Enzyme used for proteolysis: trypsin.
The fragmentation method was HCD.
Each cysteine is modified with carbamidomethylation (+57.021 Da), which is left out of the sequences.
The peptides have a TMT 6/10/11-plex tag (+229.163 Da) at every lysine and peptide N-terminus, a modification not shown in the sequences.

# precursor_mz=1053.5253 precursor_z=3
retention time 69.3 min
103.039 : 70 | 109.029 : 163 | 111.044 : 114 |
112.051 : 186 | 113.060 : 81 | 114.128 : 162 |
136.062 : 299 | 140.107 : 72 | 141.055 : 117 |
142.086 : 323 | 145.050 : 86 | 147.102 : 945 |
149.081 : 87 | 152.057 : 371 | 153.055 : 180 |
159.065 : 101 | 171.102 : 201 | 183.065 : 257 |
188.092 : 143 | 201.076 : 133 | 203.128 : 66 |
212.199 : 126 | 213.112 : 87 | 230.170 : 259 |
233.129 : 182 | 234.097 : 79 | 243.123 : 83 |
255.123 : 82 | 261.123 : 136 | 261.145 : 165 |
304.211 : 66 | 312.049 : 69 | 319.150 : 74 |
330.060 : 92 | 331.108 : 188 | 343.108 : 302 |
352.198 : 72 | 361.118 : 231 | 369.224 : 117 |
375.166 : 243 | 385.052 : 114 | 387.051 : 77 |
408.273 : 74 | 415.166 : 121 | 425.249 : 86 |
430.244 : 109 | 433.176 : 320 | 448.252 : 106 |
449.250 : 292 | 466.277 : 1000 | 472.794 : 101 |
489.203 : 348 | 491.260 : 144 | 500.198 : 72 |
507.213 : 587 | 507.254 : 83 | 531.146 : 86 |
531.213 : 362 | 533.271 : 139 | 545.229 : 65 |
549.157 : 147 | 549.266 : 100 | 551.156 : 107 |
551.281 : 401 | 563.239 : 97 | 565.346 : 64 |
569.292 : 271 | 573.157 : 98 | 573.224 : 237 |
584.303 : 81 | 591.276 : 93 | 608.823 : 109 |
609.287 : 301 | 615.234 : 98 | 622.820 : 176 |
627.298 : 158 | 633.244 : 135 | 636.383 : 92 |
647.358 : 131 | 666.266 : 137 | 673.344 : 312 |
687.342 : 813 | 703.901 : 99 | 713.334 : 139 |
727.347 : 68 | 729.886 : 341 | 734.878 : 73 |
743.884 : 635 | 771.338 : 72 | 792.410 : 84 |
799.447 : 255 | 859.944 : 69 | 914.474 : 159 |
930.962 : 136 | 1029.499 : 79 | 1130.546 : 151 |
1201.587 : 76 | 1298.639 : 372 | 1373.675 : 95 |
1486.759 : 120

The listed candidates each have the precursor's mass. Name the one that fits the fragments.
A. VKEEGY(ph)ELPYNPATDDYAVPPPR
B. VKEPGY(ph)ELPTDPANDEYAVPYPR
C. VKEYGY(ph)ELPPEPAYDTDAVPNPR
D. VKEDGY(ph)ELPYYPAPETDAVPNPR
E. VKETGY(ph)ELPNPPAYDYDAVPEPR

Which one? A, VKEEGY(ph)ELPYNPATDDYAVPPPR. Counting the matched b and y ions gives 19 for A, 1 for B, 1 for C, 1 for D and 4 for E.

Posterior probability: 99%
Peak identities: 369.22 y3; 466.28 y4; 565.35 y5; 636.38 y6; 799.45 y7; 914.47 y8; 1029.50 y9; 1130.55 y10; 1201.59 y11; 1298.64 y12; 408.27 b3^2; 472.79 b4^2; 622.82 b6^2; 1373.68 b7; 687.34 b7^2; 1486.76 b8; 743.88 b8^2; 792.41 b9^2; 930.96 b11^2; 352.20 y3-NH3; 449.25 y4-NH3; 734.88 b8-H2O^2; 375.17 PYN internal; 500.20 PATDD internal; 230.17 tag ion